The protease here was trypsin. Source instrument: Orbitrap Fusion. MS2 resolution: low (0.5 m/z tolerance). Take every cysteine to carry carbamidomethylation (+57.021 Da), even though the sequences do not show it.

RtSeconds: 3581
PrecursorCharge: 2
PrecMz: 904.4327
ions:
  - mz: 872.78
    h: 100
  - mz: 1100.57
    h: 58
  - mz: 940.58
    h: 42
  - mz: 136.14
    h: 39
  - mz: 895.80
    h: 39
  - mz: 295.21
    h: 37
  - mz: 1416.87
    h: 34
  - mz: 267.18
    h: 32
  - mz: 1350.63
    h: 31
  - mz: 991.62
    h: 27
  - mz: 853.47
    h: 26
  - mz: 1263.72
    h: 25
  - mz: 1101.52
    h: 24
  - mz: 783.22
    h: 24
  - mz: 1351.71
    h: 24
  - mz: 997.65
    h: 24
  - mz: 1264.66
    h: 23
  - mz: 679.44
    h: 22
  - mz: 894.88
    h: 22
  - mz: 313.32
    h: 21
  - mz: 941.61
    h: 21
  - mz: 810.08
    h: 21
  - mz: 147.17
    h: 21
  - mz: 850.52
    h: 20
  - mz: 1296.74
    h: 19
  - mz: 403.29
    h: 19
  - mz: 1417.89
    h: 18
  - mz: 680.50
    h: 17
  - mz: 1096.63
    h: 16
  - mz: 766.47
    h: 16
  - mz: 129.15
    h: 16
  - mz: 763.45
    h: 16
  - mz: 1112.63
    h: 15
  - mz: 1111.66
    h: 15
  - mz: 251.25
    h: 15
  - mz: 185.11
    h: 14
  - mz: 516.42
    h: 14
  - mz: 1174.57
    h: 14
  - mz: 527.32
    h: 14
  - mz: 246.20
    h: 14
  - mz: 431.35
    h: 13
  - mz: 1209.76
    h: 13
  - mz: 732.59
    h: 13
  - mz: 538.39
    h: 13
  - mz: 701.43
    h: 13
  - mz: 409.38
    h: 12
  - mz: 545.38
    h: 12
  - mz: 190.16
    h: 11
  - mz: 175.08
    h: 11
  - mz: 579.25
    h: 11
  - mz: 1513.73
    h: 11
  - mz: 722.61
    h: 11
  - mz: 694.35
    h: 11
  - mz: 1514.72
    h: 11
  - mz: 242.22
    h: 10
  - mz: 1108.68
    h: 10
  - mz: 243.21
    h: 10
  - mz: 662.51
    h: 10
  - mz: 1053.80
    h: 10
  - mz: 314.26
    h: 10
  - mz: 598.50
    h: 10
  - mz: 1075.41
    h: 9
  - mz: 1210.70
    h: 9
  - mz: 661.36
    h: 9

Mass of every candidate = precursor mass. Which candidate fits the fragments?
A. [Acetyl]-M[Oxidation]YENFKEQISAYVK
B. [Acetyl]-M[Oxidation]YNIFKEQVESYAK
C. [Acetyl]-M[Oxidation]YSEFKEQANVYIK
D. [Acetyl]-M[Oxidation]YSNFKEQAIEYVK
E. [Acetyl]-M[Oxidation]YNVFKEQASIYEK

D, which is [Acetyl]-M[Oxidation]YSNFKEQAIEYVK.

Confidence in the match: 99%
Marked peaks: [(147.17, "y1"), (246.20, "y2"), (409.38, "y3"), (538.39, "y4"), (722.61, "y6"), (850.52, "y7"), (810.08, "y13 2+"), (190.16, "b1"), (701.43, "b5"), (129.15, "y1-H2O"), (895.80, "parent-H2O 2+"), (136.14, "imm(Y)")]